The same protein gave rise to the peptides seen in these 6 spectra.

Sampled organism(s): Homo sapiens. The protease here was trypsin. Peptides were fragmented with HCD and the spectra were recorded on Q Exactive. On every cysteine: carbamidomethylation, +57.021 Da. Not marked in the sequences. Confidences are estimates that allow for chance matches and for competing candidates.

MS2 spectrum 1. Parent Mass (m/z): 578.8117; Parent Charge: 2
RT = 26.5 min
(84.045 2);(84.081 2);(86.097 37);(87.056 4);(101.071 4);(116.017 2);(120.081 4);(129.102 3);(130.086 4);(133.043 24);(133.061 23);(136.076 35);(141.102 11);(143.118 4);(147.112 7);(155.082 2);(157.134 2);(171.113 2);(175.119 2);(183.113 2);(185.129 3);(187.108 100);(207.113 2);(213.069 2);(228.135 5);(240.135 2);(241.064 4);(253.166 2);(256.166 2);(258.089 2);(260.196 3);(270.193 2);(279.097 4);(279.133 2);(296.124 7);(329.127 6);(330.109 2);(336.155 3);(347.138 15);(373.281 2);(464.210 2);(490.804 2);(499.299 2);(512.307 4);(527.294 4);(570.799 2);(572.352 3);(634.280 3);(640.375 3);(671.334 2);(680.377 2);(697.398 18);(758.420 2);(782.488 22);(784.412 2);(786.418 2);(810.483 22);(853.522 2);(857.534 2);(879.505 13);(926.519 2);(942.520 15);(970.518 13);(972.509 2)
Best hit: LRQELGICPA 0.99
Ions assigned:
y(2) 187.108
immonium L/I 86.097
immonium C(cam) 133.043
b(7) 810.483
a(7) 782.488
b(6) 697.398
y(3) 347.138
a(8) 942.520
b(8) 970.518
y(3)-H2O 329.127
b(4) 527.294
int LG-CO 143.118
immonium Q 101.071
b(5) 640.375
b(6)-NH3 680.377
b(2)-NH3 253.166
b(2) 270.193
immonium E-H2O 84.045
a(4) 499.299
int LG 171.113
int CP 258.089

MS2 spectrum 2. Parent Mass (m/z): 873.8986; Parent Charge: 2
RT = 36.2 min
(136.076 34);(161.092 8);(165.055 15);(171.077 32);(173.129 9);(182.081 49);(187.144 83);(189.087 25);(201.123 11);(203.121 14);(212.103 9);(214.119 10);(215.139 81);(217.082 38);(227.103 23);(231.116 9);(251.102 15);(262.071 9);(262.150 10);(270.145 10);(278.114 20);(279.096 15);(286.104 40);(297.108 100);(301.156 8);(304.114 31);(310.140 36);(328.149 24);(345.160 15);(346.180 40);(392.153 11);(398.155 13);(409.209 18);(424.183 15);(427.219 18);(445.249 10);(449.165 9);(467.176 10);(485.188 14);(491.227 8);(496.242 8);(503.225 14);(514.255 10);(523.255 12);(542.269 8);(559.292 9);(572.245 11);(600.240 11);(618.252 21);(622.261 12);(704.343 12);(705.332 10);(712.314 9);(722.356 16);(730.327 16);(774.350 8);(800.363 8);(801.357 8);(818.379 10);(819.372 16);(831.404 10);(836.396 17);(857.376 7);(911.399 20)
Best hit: TIMVNYNPETVSTDY 0.99
Ions assigned:
y(2) 297.108
a(2) 187.144
b(2) 215.139
y(1) 182.081
b(3) 346.180
int STD-H2O 286.104
int TD 217.082
int PET-H2O 310.140
immonium Y 136.076
int ST-H2O 171.077
int STD 304.114
int ST 189.087
int PET 328.149
int PE 227.103
int NY 278.114
y(8) 911.399
int PETV 427.219
b(7) 836.396
b(6) 722.356
b(7)-NH3 819.372
int MVN 345.160
y(2)-H2O 279.096
int MV-CO 203.121
y(4) 485.188
y(3) 398.155
b(6)-H2O 704.343
int TV 201.123
y(4)-H2O 467.176
b(7)-H2O 818.379
b(4) 445.249
b(6)-NH3 705.332
int VN 214.119
int PETVS 514.255
int TV-CO 173.129
int NP 212.103
int MV 231.116
b(5) 559.292
int ST-CO 161.092
b(5)-NH3 542.269
int VNYN 491.227

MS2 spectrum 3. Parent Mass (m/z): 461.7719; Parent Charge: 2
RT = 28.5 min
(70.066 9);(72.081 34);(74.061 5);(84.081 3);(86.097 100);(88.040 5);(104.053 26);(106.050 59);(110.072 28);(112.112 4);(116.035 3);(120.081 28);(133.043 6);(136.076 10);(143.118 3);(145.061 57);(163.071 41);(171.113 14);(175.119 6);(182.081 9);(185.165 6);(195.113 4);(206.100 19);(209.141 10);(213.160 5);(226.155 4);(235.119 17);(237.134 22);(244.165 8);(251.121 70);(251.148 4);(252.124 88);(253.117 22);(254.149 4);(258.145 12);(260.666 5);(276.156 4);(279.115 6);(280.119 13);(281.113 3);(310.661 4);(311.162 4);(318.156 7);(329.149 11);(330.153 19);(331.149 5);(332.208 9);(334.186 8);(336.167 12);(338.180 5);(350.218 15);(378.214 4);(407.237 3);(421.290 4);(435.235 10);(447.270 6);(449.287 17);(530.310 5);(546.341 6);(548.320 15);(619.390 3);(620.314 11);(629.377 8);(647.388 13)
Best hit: TPHVLVLGS 0.99
Ions assigned:
immonium L/I 86.097
y(1) 106.050
y(2)-H2O 145.061
y(2) 163.071
immonium V 72.081
immonium H 110.072
int HV 237.134
int PH 235.119
int HVLV 449.287
int HVL 350.218
b(5) 548.320
a(2) 171.113
b(6) 647.388
b(3) 336.167
y(3)-H2O 258.145
int HV-CO 209.141
b(4) 435.235
immonium P 70.066
int PHV 334.186
b(6)-H2O 629.377
b(3)-H2O 318.156
int VL-CO 185.165
int PHVL 447.270
int PHVLV 546.341
b(5)-H2O 530.310
int VL 213.160
a(1) 74.061
y(1)-H2O 88.040
y(3) 276.156
a(6) 619.390

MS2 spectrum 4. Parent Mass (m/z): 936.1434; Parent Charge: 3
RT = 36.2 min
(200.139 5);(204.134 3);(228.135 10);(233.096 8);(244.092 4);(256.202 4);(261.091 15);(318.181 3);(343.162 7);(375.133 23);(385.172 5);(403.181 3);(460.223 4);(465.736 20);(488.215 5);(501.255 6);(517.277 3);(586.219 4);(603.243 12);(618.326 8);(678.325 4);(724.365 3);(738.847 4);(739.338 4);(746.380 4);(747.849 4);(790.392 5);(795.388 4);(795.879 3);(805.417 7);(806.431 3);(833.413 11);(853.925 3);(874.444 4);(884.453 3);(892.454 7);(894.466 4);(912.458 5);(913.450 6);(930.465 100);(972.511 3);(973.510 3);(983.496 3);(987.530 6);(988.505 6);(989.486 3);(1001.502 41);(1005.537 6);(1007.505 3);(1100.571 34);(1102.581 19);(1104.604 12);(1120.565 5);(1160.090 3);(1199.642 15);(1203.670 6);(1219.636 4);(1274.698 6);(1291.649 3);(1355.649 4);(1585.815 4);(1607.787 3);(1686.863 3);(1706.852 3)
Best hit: MENLDPLGIHTGESIVVAPSQTLNDR 0.99
Ions assigned:
y(8) 930.465
y(9) 1001.502
y(10) 1100.571
b(3) 375.133
y(8)++ 465.736
y(21)++ 1102.581
y(11) 1199.642
b(2) 261.091
b(5) 603.243
y(7) 833.413
int NL 228.135
a(2) 233.096
y(5) 618.326
y(25)+++ 892.454
int NLD 343.162
y(19)-H2O++ 988.505
y(9)++ 501.255
y(8)-NH3 913.450
b(4) 488.215
y(17)++ 912.458
int NL-CO 200.139
b(15)-H2O++ 795.388
y(6) 746.380
a(4) 460.223
b(14)-NH3++ 739.338
int EN 244.092
b(14)-H2O++ 738.847
y(15) 1585.815
b(17)-H2O++ 894.466
b(14)++ 747.849
b(5)-NH3 586.219
y(4) 517.277
b(15) 1607.787
b(15)-NH3++ 795.879
b(16)++ 853.925
b(16) 1706.852
b(9) 983.496
y(22)++ 1160.090
y(16) 1686.863

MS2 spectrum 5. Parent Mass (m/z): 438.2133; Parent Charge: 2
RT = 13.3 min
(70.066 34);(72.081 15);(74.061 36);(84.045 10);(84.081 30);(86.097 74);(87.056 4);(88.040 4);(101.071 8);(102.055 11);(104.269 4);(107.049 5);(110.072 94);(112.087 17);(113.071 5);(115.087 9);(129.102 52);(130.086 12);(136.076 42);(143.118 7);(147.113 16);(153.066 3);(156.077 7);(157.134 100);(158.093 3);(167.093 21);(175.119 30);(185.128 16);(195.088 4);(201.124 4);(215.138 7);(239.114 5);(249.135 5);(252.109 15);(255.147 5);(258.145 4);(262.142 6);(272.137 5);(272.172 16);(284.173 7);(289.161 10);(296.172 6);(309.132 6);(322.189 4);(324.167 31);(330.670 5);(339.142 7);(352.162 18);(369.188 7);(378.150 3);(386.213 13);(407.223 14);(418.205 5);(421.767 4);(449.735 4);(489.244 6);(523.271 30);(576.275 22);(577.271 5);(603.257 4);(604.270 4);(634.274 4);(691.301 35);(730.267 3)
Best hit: AIDSAENR 0.99
Ions assigned:
a(2) 157.134
immonium L/I 86.097
y(6) 691.301
y(1) 175.119
y(5) 576.275
immonium R-NH3 112.087
b(2) 185.128
immonium E 102.055
y(2) 289.161
immonium E-H2O 84.045
y(4) 489.244
y(3) 418.205
y(2)-NH3 272.137
immonium N 87.056
immonium D 88.040
y(1)-NH3 158.093

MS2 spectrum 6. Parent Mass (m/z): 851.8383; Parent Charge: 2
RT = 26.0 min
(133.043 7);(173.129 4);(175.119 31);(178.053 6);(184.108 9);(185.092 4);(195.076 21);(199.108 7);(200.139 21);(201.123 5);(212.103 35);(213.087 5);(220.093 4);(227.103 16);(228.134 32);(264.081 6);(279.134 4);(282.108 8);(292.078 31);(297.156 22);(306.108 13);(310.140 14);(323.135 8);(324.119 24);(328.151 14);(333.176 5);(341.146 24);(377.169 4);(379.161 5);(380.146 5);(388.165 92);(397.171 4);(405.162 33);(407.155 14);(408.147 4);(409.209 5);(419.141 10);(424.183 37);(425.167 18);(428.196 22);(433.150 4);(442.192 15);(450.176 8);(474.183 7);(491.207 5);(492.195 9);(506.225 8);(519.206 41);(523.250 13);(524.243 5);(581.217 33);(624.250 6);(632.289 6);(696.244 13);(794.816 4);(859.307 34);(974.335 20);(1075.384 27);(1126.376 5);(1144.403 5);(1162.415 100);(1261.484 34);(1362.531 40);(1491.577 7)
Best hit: NPETVSTDYDMCDR 0.99
Ions assigned:
y(9) 1162.415
y(11) 1362.531
b(4)-H2O 424.183
b(2) 212.103
y(10) 1261.484
y(6) 859.307
y(4) 581.217
int MC 292.078
y(1) 175.119
y(8) 1075.384
b(3) 341.146
b(3)-NH3 324.119
b(2)-NH3 195.076
y(7) 974.335
b(4)-NH3 425.167
int PE 227.103
b(4) 442.192
int PET 328.151
int PET-H2O 310.140
y(5) 696.244
b(5)-H2O 523.250
a(2) 184.108
b(3)-H2O 323.135
y(3) 450.176
y(12) 1491.577
int PE-CO 199.108
immonium C(cam) 133.043
y(9)-H2O 1144.403
int TV 201.123
int TDY 380.146
y(13)++ 794.816
y(3)-NH3 433.150
int TV-CO 173.129

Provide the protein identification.
Multifunctional protein CAD (CAD, P27708).